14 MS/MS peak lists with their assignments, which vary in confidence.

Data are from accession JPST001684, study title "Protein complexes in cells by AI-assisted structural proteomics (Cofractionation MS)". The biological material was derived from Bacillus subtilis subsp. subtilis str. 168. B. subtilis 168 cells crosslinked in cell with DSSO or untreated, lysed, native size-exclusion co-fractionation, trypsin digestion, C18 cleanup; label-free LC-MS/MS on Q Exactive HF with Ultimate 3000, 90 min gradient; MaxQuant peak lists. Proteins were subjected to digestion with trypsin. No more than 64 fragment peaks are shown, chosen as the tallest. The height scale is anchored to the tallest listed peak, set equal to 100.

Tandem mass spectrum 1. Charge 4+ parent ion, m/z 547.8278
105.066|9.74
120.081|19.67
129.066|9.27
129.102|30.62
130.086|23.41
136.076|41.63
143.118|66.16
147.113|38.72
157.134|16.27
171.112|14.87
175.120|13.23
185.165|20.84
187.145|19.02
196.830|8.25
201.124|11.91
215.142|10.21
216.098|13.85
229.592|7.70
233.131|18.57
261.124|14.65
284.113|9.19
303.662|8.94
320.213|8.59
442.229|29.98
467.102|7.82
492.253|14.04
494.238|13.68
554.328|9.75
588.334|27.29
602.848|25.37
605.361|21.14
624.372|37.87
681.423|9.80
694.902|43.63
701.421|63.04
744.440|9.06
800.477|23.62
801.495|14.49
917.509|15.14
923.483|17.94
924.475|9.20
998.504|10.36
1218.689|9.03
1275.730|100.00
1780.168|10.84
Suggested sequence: RPTIGRPIANAGALVLNE[Methyl]ALK, 0.35
Explained peaks: 129.102 y1-H2O+ | 130.086 y1-NH3+ | 147.113 y1+ | 442.229 internal LNE[Methyl]A | 588.334 y5+ | 602.848 b12++ | 681.423 b6+ | 694.902 b14++ | 701.421 y6+ | 744.440 b15++ | 800.477 y7+ | 1275.730 b13+

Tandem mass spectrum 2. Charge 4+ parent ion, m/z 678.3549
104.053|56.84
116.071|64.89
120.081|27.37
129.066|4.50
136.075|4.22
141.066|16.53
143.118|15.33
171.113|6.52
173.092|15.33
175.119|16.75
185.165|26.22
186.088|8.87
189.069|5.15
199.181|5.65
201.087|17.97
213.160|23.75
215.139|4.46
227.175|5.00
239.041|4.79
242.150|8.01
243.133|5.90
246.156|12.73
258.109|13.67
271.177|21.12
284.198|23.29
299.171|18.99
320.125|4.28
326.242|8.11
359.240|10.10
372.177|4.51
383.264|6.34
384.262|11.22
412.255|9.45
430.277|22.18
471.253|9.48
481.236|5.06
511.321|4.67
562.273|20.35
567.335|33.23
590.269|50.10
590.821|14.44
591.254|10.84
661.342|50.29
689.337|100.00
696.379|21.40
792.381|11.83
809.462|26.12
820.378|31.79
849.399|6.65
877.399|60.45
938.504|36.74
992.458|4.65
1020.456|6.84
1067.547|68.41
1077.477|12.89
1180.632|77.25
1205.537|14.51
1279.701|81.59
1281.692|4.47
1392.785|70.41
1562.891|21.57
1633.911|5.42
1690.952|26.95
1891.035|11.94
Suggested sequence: NRDGFVMGE[Methyl]GAGIIVLEELEHALAR, 0.90
Mass error: -0.1 ppm | Share of listed intensity explained: 88% | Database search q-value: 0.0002
Explained peaks: 104.053 Imm-M | 120.081 Imm-F | 129.066 internal GA | 143.118 internal GI-CO | 171.113 internal GI | 173.092 internal GE[Methyl]-CO | 175.119 y1+ | 185.165 internal IV-CO | 186.088 internal GAG | 189.069 internal MG | 199.181 internal II-CO | 201.087 internal GE[Methyl] | 213.160 internal IV | 215.139 internal LE-CO | 227.175 internal II | 242.150 internal AGI | 243.133 internal LE | 246.156 y2+ | 258.109 internal GE[Methyl]G | 284.198 internal GII | 299.171 internal GAGI | 320.125 internal DGF | 326.242 internal IIV | 359.240 y3+ | 372.177 internal LEE | 383.264 internal GIIV | 430.277 y4+ | 562.273 a5+ | 567.335 y5+ | 590.269 b5+ | 590.821 y10++ | 661.342 a6+ | 689.337 b6+ | 696.379 y6+ | 792.381 a7+ | 809.462 y7+ | 820.378 b7+ | 849.399 a8+ | 877.399 b8+ | 938.504 y8+ | 992.458 a9+ | 1020.456 b9+ | 1067.547 y9+ | 1077.477 b10+ | 1180.632 y10+ | 1205.537 b12+ | 1279.701 y11+ | 1392.785 y12+ | 1562.891 y14+ | 1690.952 y16+ | 1891.035 y18+

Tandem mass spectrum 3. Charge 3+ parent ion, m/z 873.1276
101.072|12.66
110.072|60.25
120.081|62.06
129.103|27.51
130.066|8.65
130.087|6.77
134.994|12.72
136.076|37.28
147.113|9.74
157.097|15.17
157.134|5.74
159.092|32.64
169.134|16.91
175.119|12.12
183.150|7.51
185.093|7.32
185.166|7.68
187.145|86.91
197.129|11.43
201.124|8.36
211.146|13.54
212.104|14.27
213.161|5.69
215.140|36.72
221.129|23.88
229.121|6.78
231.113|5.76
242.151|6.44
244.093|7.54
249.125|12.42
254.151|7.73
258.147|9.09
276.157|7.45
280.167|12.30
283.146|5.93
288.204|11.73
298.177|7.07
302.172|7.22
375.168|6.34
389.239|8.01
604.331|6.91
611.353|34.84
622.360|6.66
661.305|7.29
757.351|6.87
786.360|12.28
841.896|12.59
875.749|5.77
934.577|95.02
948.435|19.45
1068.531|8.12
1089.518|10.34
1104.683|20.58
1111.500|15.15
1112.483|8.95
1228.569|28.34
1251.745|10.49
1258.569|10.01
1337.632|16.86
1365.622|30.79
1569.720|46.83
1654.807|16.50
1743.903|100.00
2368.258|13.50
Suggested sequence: TFPSEREFYAHFGLPLIPPEIR with an M+1 precursor, 0.90
Share of listed intensity explained: 47% | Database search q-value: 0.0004
Explained peaks: 110.072 Imm-H | 120.081 Imm-F | 136.076 Imm-Y | 157.097 internal PS-CO | 175.119 y1+ | 183.150 internal LP-CO | 185.093 internal PS | 211.146 internal LP | 221.129 a2+ | 231.113 b2-H2O+ | 249.125 b2+ | 288.204 y2+ | 611.353 y5+ | 934.577 y8+ | 1104.683 y10+ | 1228.569 b10+ | 1251.745 y11+ | 1337.632 a11+ | 1365.622 b11+ | 1569.720 b13+ | 2368.258 y20+

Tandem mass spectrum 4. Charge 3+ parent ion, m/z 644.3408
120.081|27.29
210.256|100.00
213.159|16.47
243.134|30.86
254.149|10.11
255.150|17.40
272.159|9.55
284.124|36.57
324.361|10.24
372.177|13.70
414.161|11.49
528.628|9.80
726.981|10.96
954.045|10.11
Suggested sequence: IEELKELLAENEDAVSK with an M+1 precursor, 0.45
Explained peaks: 243.134 b2+ | 372.177 b3+

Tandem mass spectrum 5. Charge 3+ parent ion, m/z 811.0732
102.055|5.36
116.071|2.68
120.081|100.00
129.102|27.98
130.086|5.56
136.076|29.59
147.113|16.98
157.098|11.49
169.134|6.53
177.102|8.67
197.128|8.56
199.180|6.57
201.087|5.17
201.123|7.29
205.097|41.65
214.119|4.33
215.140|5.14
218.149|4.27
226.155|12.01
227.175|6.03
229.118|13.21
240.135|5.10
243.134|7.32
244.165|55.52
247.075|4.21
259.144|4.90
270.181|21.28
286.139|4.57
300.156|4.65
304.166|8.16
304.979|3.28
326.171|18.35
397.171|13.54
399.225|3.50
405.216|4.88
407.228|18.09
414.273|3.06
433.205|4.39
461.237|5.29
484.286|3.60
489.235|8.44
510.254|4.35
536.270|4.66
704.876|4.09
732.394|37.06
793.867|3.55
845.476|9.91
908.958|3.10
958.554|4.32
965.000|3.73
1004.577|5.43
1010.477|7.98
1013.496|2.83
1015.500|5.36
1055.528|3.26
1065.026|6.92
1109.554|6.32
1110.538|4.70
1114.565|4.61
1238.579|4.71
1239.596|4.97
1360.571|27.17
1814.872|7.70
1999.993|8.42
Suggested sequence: FGVEALYQDALDILLPVEYPK plus a calcium ion in place of two protons (+37.947 Da), site not determined, 0.90
Explained peaks: 102.055 Imm-E | 120.081 Imm-F | 129.102 y1-H2O+ | 130.086 y1-NH3+ | 136.076 Imm-Y | 147.113 y1+ | 157.098 internal GV | 169.134 internal PV-CO | 177.102 a2+ | 197.128 internal PV | 199.180 internal IL-CO | 201.087 internal EA | 201.123 internal VE-CO | 205.097 b2+ | 226.155 y2-H2O+ | 227.175 internal IL | 229.118 internal VE | 244.165 y2+ | 286.139 internal GVE | 300.156 internal VEA | 304.166 b3+ | 326.171 internal PVE | 405.216 a4+ | 407.228 y3+ | 433.205 b4+ | 489.235 internal PVEY | 536.270 y4+ | 704.876 y12++ | 732.394 y6+ | 845.476 y7+ | 958.554 y8+ | 1055.528 y18-H2O++ | 1360.571 b12+ | 1814.872 y15+

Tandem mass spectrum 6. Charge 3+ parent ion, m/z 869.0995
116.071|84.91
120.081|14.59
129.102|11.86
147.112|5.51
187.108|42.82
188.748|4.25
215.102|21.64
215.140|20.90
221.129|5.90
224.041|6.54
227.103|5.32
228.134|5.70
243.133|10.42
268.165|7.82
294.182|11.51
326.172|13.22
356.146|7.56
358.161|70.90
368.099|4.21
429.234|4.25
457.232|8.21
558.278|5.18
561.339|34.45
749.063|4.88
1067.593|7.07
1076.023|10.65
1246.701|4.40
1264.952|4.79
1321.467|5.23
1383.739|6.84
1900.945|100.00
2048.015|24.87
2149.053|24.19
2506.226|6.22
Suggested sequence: DVE[Methyl]VTFPEEYHAEDLAGKPAVFK, 0.40
Explained peaks: 120.081 Imm-F | 129.102 y1-H2O+ | 147.112 y1+ | 187.108 a2+ | 215.102 b2+ | 215.140 internal VE[Methyl]-CO | 227.103 internal PE | 243.133 internal VE[Methyl] | 268.165 internal PAV | 294.182 y2+ | 356.146 internal PEE | 358.161 b3+ | 429.234 a4+ | 457.232 b4+ | 558.278 b5+ | 561.339 y5+ | 1900.945 y17+ | 2048.015 y18+ | 2149.053 y19+

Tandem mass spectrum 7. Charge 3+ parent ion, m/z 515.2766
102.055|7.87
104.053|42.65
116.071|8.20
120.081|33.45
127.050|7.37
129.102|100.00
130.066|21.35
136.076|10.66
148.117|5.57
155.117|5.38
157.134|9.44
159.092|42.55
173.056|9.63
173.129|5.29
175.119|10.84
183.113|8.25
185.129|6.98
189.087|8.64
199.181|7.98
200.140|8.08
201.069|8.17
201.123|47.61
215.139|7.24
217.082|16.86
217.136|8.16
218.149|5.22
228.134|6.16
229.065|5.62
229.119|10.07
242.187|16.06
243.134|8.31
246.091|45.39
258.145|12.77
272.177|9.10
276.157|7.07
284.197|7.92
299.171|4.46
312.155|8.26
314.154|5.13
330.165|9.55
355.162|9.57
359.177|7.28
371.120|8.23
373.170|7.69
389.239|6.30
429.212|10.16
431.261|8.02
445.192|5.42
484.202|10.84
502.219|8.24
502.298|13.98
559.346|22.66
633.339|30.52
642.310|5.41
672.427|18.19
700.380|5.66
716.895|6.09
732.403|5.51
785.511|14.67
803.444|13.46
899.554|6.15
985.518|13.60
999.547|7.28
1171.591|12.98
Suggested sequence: IAEEAGAVAVMALE[Methyl]R, 0.75
Explained peaks: 102.055 Imm-E | 104.053 Imm-M | 157.134 a2+ | 175.119 y1+ | 185.129 b2+ | 431.261 y3+ | 502.298 y4+ | 633.339 y5+ | 642.310 b7+ | 732.403 y6+ | 803.444 y7+

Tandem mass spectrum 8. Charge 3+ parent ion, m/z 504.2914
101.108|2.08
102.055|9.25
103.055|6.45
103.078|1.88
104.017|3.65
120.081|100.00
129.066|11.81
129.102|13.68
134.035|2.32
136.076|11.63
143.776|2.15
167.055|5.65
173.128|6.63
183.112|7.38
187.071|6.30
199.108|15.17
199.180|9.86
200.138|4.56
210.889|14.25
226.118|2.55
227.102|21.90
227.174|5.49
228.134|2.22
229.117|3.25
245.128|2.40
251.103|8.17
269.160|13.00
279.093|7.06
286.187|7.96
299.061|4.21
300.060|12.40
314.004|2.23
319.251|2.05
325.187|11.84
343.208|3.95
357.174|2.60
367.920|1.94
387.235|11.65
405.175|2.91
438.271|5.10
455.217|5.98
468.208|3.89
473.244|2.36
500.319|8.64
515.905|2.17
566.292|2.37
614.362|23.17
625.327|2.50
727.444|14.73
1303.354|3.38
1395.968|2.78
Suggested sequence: QVGEAVSILNLTPR[Methyl], 0.40
Explained peaks: 102.055 Imm-E | 200.138 a2+ | 228.134 b2+ | 269.160 y2-NH3+ | 286.187 y2+ | 357.174 internal VGEA | 387.235 y3+ | 468.208 b5-NH3+ | 500.319 y4+ | 566.292 b6-H2O+ | 614.362 y5+ | 727.444 y6+

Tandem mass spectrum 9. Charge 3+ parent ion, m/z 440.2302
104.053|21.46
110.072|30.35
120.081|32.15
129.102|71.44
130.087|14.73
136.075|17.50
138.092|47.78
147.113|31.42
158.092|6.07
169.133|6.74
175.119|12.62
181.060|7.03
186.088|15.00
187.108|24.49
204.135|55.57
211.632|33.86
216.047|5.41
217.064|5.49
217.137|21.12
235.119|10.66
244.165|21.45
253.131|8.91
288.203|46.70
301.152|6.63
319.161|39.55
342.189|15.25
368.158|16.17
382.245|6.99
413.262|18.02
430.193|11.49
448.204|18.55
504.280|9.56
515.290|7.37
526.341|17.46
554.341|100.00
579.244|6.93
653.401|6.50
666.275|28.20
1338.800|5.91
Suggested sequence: RQGVLVSMEN[Deamidated]GK, 0.99
Mass error: -1.8 ppm | Share of listed intensity explained: 55% | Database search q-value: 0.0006
Explained peaks: 104.053 Imm-M | 129.102 y1-H2O+ | 130.087 y1-NH3+ | 147.113 y1+ | 158.092 internal QG-CO | 186.088 internal QG | 187.108 y2-NH3+ | 204.135 y2+ | 301.152 y3-H2O+ | 319.161 y3+ | 342.189 b3+ | 430.193 y4-H2O+ | 448.204 y4+ | 554.341 b5+ | 579.244 y5+ | 653.401 b6+ | 666.275 y6+

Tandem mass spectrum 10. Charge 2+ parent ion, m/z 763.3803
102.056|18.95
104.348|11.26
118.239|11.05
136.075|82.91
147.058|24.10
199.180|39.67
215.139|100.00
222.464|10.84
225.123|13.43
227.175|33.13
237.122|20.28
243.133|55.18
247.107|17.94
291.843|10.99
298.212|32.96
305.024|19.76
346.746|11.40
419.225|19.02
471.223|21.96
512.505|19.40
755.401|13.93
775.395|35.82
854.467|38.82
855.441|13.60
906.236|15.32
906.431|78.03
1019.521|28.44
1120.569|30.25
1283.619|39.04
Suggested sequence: EIYTLMNELTE[Methyl]R, 0.80 or EIYTLMNELTER[Methyl], 0.05
Explained peaks, taking the likeliest candidate: 102.056 a1+ | 136.075 Imm-Y | 215.139 a2+ | 225.123 b2-H2O+ | 243.133 b2+ | 419.225 y3+ | 775.395 y6+ | 906.431 y7+ | 1019.521 y8+ | 1120.569 y9+ | 1283.619 y10+

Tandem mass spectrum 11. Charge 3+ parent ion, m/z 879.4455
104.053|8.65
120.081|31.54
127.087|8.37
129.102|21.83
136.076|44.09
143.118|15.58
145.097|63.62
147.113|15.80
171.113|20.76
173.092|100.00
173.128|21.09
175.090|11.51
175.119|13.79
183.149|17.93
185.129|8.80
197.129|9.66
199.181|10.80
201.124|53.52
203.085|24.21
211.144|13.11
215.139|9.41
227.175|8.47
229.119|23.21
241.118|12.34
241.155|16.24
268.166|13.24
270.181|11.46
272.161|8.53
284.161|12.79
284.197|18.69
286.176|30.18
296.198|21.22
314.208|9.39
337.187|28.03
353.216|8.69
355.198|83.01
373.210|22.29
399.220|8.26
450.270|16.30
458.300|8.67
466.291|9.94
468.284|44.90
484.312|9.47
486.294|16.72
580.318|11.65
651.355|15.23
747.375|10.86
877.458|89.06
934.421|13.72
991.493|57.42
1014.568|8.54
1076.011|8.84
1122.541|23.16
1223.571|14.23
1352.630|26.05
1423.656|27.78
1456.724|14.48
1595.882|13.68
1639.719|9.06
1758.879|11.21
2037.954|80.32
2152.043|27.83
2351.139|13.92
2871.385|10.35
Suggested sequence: not identified

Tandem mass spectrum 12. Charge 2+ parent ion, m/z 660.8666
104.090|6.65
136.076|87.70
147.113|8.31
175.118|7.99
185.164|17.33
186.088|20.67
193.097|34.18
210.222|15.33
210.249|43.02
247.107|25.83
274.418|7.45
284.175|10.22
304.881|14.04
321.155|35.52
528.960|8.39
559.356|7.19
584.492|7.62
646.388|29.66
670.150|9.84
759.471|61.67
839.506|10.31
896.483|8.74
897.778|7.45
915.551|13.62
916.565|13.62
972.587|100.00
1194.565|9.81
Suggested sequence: GAGYGGVLSALTVR, 0.99
Mass error: -0.8 ppm | Share of listed intensity explained: 53% | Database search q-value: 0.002
Explained peaks: 136.076 Imm-Y | 175.118 y1+ | 186.088 b3+ | 559.356 y5+ | 646.388 y6+ | 759.471 y7+ | 915.551 y9+ | 972.587 y10+

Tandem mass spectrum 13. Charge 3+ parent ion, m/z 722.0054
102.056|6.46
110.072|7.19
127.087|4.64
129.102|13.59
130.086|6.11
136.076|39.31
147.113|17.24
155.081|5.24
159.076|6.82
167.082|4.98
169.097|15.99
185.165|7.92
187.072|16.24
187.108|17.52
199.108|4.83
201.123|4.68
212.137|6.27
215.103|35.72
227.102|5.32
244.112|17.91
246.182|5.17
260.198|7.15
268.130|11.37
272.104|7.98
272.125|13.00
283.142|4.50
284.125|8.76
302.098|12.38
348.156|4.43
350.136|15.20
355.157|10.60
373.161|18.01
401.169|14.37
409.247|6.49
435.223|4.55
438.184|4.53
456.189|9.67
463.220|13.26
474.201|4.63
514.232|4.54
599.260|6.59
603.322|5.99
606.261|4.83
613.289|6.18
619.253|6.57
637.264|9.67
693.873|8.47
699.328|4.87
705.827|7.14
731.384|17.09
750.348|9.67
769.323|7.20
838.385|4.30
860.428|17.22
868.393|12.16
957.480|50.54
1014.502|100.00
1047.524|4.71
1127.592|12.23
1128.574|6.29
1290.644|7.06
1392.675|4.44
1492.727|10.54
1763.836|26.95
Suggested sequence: no confident match

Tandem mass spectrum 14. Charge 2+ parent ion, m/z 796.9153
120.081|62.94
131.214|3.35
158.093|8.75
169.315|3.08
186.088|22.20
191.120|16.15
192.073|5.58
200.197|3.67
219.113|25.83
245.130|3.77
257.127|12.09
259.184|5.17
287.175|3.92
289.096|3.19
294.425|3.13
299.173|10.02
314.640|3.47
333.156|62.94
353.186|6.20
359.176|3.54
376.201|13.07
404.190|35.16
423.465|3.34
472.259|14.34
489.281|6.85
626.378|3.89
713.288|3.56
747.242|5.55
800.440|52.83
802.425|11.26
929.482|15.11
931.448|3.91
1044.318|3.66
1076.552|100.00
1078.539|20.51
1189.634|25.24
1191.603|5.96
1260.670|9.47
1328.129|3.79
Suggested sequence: FANAIFEPLWTNR[Methyl], 0.75
Explained peaks: 120.081 Imm-F | 158.093 internal AN-CO | 186.088 internal AN | 191.120 a2+ | 219.113 b2+ | 299.173 internal NAI | 333.156 b3+ | 404.190 b4+ | 800.440 y6+ | 929.482 y7+ | 1076.552 y8+ | 1189.634 y9+ | 1260.670 y10+